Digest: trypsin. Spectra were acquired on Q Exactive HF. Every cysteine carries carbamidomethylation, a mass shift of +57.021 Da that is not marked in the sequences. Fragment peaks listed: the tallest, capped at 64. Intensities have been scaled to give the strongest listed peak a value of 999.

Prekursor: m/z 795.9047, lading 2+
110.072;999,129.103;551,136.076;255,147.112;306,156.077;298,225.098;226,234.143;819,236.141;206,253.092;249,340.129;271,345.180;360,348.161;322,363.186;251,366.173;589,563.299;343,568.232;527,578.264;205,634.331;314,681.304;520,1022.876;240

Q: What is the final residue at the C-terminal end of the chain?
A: That is lysine (K).

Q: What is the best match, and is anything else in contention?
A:
1) IDHSDLLYASIESK (confidence 0.99)

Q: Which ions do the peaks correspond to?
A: 147.112 y1 | 234.143 y2 | 363.186 y3 | 563.299 y5 | 634.331 y6 | 366.173 b3 | 568.232 b5 | 681.304 b6 | 129.103 y1-18 | 345.180 y3-18 | 348.161 b3-18 | 225.098 internal HS | 253.092 internal DH | 110.072 imm(H) | 136.076 imm(Y)